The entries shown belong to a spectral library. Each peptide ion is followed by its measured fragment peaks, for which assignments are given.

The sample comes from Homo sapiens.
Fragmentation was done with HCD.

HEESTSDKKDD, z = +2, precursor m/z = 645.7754
110.063  36
110.072  1000 imm H
129.092  25
129.102  727
138.066  106
182.696  21
221.103  38
226.118  77
238.223  18
239.114  229 a2
244.129  84 internal-DK
249.071  28 y2
249.097  162 b2-H2O
257.196  36 internal-KK
267.079  35
267.109  776 b2
360.135  25
372.225  30 internal-DKK
377.167  395 y3
378.137  139 b3-H2O
396.152  163 b3
411.157  25
423.664  21
483.178  42 b4
487.249  23 y4-H2O
504.234  24
505.262  388 y4
512.740  79 b9-H2O++
517.264  26
520.190  24
521.745  414 b9++
566.221  45 b5-H2O
570.253  45 b10-H2O++
570.754  74
577.248  25 y10++
577.747  36 y10++ isotope
579.258  390 b10++
584.234  40 b5
588.261  99
609.788  38
620.281  33 y5
627.800  206
636.771  201 prec-H2O++
653.253  26 b6-H2O
694.228  21
707.323  27 y6
750.265  26
768.289  72 b7-H2O
776.371  26
786.290  489 b7
891.397  26
895.404  152 y8
896.392  89
905.419  37
914.378  272 b8
914.532  18
915.399  45
1006.430  94 y9-H2O
1007.419  39 y9-NH3
1020.448  25
1024.444  313 y9
1135.464  31 y10-H2O
1153.485  264 y10
Probability correct: 0.99

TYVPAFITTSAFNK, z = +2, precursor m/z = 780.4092
120.081  52 imm F
129.102  27 y1-H2O
136.075  48 imm Y
141.102  94 internal-PA-CO
168.949  11
169.097  196 internal-PA
173.128  11
187.072  11
192.100  14
197.128  14 internal-VP
226.118  13
233.164  17
237.123  870 a2
261.155  69 y2
265.118  1000 b2
284.006  16
313.024  21
316.165  182 internal-PAF
319.163  16
323.536  15
364.186  119 b3
387.236  14
398.220  16
401.253  55
402.148  13
408.223  26 y3
413.501  12
429.248  58 internal-PAFI
455.262  15
456.215  17
464.955  82
479.257  20 y4
480.253  18
512.287  20
530.292  23
532.286  15
566.292  85 y5
583.328  102
598.819  364 y11++
613.338  21
648.349  105 y12++
667.341  103 y6
668.355  25
682.393  95
687.924  72
751.369  15
753.387  17
768.387  280 y7
771.391  18
789.400  19
881.475  193 y8
936.472  31
1028.541  243 y9
1099.574  88 y10
1178.611  20 y11-H2O
1179.614  23 y11-NH3
1196.628  824 y11
1295.702  56 y12
1501.585  18
Probability correct: 0.99